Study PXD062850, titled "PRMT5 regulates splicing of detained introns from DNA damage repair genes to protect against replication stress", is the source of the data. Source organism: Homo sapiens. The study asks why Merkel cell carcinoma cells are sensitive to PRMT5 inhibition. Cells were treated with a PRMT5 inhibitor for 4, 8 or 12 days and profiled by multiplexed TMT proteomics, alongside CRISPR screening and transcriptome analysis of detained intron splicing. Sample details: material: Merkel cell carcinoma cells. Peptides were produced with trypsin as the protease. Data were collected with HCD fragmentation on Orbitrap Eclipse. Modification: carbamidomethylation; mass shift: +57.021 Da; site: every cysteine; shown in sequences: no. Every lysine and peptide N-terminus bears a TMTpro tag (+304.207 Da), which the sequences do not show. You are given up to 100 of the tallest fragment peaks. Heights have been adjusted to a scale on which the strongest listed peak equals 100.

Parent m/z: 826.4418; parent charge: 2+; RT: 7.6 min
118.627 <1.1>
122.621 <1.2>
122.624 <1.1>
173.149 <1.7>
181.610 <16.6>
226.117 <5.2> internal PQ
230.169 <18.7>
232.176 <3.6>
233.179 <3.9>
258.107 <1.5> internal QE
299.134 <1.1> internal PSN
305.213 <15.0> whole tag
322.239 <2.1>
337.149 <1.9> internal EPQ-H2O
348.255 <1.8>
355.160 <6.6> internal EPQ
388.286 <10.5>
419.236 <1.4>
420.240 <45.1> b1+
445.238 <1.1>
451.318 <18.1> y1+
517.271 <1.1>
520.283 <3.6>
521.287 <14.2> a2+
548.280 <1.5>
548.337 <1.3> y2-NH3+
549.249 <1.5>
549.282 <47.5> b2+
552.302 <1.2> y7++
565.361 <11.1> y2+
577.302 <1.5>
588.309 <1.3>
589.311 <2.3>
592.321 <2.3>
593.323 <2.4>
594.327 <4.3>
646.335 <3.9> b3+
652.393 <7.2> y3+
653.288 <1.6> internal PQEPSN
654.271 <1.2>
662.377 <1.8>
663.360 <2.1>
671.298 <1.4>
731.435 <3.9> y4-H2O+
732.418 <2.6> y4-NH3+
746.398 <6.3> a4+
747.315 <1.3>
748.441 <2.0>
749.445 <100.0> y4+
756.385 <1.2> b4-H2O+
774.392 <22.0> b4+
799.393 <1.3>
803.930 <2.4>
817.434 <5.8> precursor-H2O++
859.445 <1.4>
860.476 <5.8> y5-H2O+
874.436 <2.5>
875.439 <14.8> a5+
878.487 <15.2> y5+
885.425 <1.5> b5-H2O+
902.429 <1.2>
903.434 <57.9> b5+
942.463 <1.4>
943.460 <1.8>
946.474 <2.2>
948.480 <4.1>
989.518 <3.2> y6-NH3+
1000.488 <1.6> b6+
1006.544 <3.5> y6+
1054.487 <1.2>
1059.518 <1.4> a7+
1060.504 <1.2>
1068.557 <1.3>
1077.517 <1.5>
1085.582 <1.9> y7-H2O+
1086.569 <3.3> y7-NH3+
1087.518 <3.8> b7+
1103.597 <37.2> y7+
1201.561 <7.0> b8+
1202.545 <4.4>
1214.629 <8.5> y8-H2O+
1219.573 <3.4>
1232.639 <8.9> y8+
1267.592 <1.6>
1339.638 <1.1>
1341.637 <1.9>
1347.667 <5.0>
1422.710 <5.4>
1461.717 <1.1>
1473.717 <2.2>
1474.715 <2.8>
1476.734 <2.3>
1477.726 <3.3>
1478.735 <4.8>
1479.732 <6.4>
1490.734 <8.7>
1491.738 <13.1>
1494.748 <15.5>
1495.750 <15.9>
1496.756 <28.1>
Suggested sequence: DEPQEPSNK
Posterior probability: 99%
Theoretical neutral mass: 1650.8710 Da | Precursor error: -1.2 ppm | Protein's organism: Homo sapiens | Order taken from the database: none